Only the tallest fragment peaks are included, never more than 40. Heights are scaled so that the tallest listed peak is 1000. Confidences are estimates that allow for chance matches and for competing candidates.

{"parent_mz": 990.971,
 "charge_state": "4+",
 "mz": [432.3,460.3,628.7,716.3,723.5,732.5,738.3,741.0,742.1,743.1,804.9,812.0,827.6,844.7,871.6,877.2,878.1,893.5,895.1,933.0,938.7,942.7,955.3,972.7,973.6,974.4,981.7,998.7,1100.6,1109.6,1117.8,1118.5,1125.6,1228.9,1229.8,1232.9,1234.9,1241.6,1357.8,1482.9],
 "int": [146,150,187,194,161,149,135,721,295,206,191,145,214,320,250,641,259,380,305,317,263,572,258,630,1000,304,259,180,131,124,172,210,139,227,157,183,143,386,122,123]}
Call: FQALQQQQQQQQNQQQQNQQPQQQQQQQQN(+0.98)PK
How sure: very weak
Alternative assignments: FQALQQQQQQQQNQQQQNQQPQQQ(+0.98)QQQQQNPK, very weak; FQALQQQQQQQQNQQQQNQQPQQ(+0.98)QQQQQQNPK, very weak; FQALQQQQQQQQNQQQQNQQPQ(+0.98)QQQQQQQNPK, very weak
These differ only in where the modification sits.
Observed mass: 3959.855 Da
Fragment annotation (first sequence): 460.3 b4 | 628.7 y10(2+) | 716.3 b6 | 741.0 y12(2+) | 827.6 b7-NH3 | 844.7 b7 | 871.6 y7 | 972.7 b8 | 1100.6 b9 | 1228.9 b10 | 1229.8 b10 iso1

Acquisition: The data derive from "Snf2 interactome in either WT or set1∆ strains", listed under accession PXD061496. The sample was sourced from Saccharomyces cerevisiae. Recorded for this sample: material: Snf2-GFP affinity purification; extract: GFP nanobody pull-down, in-gel trypsin digest. The peptides result from digestion with trypsin. Run on Orbitrap Fusion. Fragment m/z values are accurate only to about 0.5.